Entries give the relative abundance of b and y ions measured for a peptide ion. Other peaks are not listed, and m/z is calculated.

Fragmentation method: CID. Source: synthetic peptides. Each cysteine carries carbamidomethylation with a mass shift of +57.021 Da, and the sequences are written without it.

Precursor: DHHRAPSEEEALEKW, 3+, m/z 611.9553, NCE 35
• 205.10 = 102 y1+
• 253.09 = 159 b2+
• 273.63 = 11 b4++
• 333.19 = 102 y2+
• 390.15 = 23 b3+
• 462.23 = 57 y3+
• 465.71 = 34 b8++
• 530.23 = 68 b9++
• 546.25 = 136 b4+
• 560.76 = 23 y9++
• 575.32 = 68 y4+
• 594.76 = 477 b10++
• 617.29 = 34 b5+
• 630.27 = 216 b11++
• 644.81 = 23 y11++
• 646.36 = 80 y5+
• 686.82 = 250 b12++
• 714.34 = 23 b6+
• 722.86 = 125 y12++
• 751.34 = 409 b13++
• 775.40 = 68 y6+
• 791.39 = 1000 y13++
• 815.38 = 421 b14++
• 904.44 = 45 y7+
• 930.42 = 23 b8+
• 1033.48 = 11 y8+
• 1120.52 = 23 y9+
• 1217.57 = 11 y10+
• 1259.54 = 11 b11+
• 1372.62 = 11 b12+

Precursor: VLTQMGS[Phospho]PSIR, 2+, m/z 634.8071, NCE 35
• 213.16 = 100 b2+
• 288.20 = 90 y2+
• 314.21 = 90 b3+
• 375.24 = 320 y3+
• 414.18 = 10 y7++
• 442.27 = 90 b4+
• 472.29 = 790 y4+
• 478.21 = 100 y8++
• 528.73 = 1000 y9++
• 573.31 = 450 b5+
• 585.27 = 300 y10++
• 639.29 = 20 y5+
• 696.31 = 700 y6+
• 797.33 = 40 b7+
• 827.35 = 530 y7+
• 894.38 = 30 b8+
• 955.41 = 40 y8+
• 1056.45 = 210 y9+
• 1094.50 = 40 b10+
• 1169.54 = 20 y10+

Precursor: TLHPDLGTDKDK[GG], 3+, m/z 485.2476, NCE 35
• 188.59 = 40 y2++
• 215.14 = 280 b2+
• 225.13 = 20 b4++
• 252.64 = 60 y3++
• 261.16 = 310 y1+
• 282.64 = 40 b5++
• 310.16 = 50 y4++
• 339.18 = 100 b6++
• 352.20 = 620 b3+
• 360.68 = 340 y5++
• 367.70 = 210 b7++
• 376.18 = 240 y2+
• 389.19 = 490 y6++
• 418.22 = 900 b8++
• 445.73 = 250 y7++
• 449.25 = 60 b4+
• 475.73 = 380 b9++
• 503.25 = 70 y8++
• 504.28 = 170 y3+
• 539.78 = 40 b10++
• 551.77 = 580 y9++
• 564.28 = 610 b5+
• 597.29 = 470 b11++
• 619.30 = 750 y4+
• 620.30 = 1000 y10++
• 677.36 = 270 b6+
• 720.35 = 170 y5+
• 734.38 = 210 b7+
• 777.37 = 70 y6+
• 835.43 = 20 b8+
• 890.46 = 10 y7+
• 950.46 = 50 b9+

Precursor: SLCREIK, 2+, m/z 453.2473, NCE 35
• 147.11 = 222 y1+
• 201.12 = 89 b2+
• 260.20 = 378 y2+
• 323.65 = 22 b5++
• 353.19 = 244 y5++
• 361.15 = 111 b3+
• 380.19 = 67 b6++
• 389.24 = 89 y3+
• 409.73 = 156 y6++
• 517.26 = 44 b4+
• 545.34 = 156 y4+
• 646.30 = 911 b5+
• 705.37 = 467 y5+
• 759.38 = 1000 b6+

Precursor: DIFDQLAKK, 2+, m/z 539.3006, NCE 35
• 229.12 = 200 b2+
• 230.17 = 30 y4++
• 275.21 = 70 y2+
• 294.20 = 30 y5++
• 346.24 = 70 y3+
• 376.19 = 40 b3+
• 425.25 = 1000 y7++
• 459.33 = 140 y4+
• 466.25 = 30 b8++
• 481.79 = 650 y8++
• 491.21 = 800 b4+
• 587.39 = 320 y5+
• 619.27 = 90 b5+
• 702.41 = 290 y6+
• 732.36 = 90 b6+
• 803.39 = 110 b7+
• 849.48 = 780 y7+
• 931.49 = 70 b8+

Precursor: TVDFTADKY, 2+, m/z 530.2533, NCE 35
• 182.08 = 200 y1+
• 201.12 = 180 b2+
• 310.18 = 40 y2+
• 316.15 = 80 b3+
• 425.20 = 80 y3+
• 430.20 = 110 y7++
• 439.72 = 150 b8++
• 463.22 = 50 b4+
• 496.24 = 70 y4+
• 564.27 = 20 b5+
• 597.29 = 140 y5+
• 635.30 = 20 b6+
• 744.36 = 100 y6+
• 750.33 = 50 b7+
• 859.38 = 1000 y7+
• 878.43 = 190 b8+

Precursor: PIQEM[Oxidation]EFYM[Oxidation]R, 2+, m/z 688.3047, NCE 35
• 211.14 = 150 b2+
• 322.15 = 200 y2+
• 339.20 = 450 b3+
• 468.25 = 300 b4+
• 485.22 = 750 y3+
• 519.21 = 50 y7++
• 583.24 = 700 y8++
• 615.28 = 250 b5+
• 632.29 = 650 y4+
• 639.78 = 200 y9++
• 744.32 = 250 b6+
• 761.33 = 500 y5+
• 891.39 = 400 b7+
• 908.36 = 650 y6+
• 1037.41 = 1000 y7+
• 1054.45 = 200 b8+
• 1165.47 = 1000 y8+
• 1201.49 = 150 b9+
• 1278.55 = 50 y9+

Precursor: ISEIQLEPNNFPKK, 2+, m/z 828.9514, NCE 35
• 330.17 = 90 b3+
• 372.26 = 170 y3+
• 422.74 = 30 y7++
• 443.25 = 60 b4+
• 519.33 = 60 y4+
• 543.80 = 30 y9++
• 571.31 = 130 b5+
• 607.83 = 40 y10++
• 633.37 = 40 y5+
• 664.37 = 200 y11++
• 684.39 = 110 b6+
• 728.89 = 130 y12++
• 747.41 = 20 y6+
• 772.41 = 150 y13++
• 813.44 = 220 b7+
• 844.47 = 1000 y7+
• 973.51 = 440 y8+
• 1024.53 = 10 b9+
• 1086.59 = 390 y9+
• 1138.57 = 40 b10+
• 1214.65 = 220 y10+
• 1285.64 = 150 b11+
• 1327.74 = 30 y11+
• 1510.79 = 20 b13+

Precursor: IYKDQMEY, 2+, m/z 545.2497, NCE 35
• 182.08 = 320 y1+
• 260.64 = 50 b4++
• 277.15 = 280 b2+
• 311.12 = 80 y2+
• 390.19 = 40 b6++
• 405.25 = 70 b3+
• 407.18 = 40 y6++
• 442.16 = 120 y3+
• 454.71 = 760 b7++
• 488.71 = 30 y7++
• 520.28 = 90 b4+
• 570.22 = 30 y4+
• 648.34 = 110 b5+
• 685.25 = 80 y5+
• 779.38 = 280 b6+
• 813.34 = 1000 y6+
• 908.42 = 700 b7+
• 976.41 = 220 y7+